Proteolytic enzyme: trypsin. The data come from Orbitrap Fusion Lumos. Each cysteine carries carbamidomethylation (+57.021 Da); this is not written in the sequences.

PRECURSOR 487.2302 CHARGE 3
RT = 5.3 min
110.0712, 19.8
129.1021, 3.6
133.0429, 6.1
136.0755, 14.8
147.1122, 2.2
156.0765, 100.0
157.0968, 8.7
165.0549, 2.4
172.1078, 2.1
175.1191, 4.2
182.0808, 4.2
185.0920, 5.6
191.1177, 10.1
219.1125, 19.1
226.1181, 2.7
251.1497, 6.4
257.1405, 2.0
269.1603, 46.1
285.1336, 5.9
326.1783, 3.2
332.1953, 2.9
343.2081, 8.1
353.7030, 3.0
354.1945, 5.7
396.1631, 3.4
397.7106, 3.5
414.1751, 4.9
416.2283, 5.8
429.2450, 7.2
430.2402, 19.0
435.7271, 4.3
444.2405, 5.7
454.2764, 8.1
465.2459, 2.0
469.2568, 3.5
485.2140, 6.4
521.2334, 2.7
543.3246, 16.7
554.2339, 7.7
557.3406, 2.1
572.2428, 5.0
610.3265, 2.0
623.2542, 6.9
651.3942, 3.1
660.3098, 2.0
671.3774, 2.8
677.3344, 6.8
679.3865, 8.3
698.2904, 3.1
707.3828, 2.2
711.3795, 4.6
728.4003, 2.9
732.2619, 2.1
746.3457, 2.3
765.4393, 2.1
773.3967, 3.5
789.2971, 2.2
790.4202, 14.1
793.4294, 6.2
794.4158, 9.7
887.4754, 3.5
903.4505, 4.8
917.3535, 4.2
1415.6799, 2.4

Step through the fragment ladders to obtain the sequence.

Taking the precursor at m/z 487.2302 with its charge of 3+, we get a neutral mass of 1458.669 Da.

y ions, from the C-terminus, starting at water plus a proton (19.018):
y1 175.1191: +156.1013 = R
y3 343.2081: +168.0890 = a gap that may be A + P (this step gives no order)
y4 430.2402: +87.0321 = S
y5 543.3246: +113.0844 = L/I
y6 671.3774: +128.0528 = Q
y7 728.4003: +57.0229 = G
MH+ minus the last y ion: 731.28 = a gap, left open

Reading from the N-terminal end, the b series starts at a proton (1.007):
b2 285.1336: +284.1263 = a gap that may be F + H (this step gives no order)
b3 414.1751: +129.0415 = E
b4 485.2140: +71.0389 = A
b5 572.2428: +87.0288 = S
b7 789.2971: +217.0543 = a gap that may be C(+57.02) + G (this step gives no order)
b8 917.3535: +128.0564 = Q

Joining the ladders at b 572.2428 and y 728.4003: 160.04 = C(+57.02)

The steps fix [284.1263 Da]EASCGQLS[168.0890 Da]R, where a mass stands for residues that they leave open. L is written for L/I.

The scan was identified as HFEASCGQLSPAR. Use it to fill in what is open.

284.1263 Da is HF, whose residues add up to 284.127.
168.0890 Da is PA, whose residues add up to 168.090.
The whole peptide comes to 1458.667 Da, against 1458.669 measured.

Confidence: 0.99
Ion assignments: imm. H at 110.07 | imm. C(cam) at 133.04 | y3++ at 172.11 | y1 at 175.12 | a2 at 257.14 | b2 at 285.13 | y3-NH3 at 326.18 | y3 at 343.21 | b3-H2O at 396.16 | b3 at 414.18 | y4 at 430.24 | b4 at 485.21 | y5 at 543.32 | b5-H2O at 554.23 | b5 at 572.24 | y6 at 671.38 | y7-NH3 at 711.38 | y7 at 728.40 | b7 at 789.30 | b8 at 917.35